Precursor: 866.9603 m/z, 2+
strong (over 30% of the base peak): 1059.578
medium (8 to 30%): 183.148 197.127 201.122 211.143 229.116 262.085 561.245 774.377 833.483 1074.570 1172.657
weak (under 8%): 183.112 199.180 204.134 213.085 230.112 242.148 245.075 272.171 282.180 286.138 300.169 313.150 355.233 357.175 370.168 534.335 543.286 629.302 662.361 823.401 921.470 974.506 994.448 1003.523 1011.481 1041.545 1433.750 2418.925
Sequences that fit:
- LWNM[+15.9949]LPEALDVLFR [fairly confident]
Mods: oxidation on M4 | Formula: C81H125N19O21S | Error: +2.4 ppm | Matched intensity: 39% | Protein's organism: Phaeodactylum tricornutum | Neutral mass: 1731.906 Da
Peak identities: a2 272.171 | b2 300.169 | y4 534.335 | b4 561.245 | y7 833.483 | y9 1059.578 | y10 1172.657 | y12 1433.750

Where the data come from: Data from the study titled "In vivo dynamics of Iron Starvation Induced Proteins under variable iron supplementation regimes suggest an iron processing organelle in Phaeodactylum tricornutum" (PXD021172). Derived from Phaeodactylum tricornutum. The sample: material: cells. The sample was digested using trypsin. Spectrometer: Q Exactive Plus.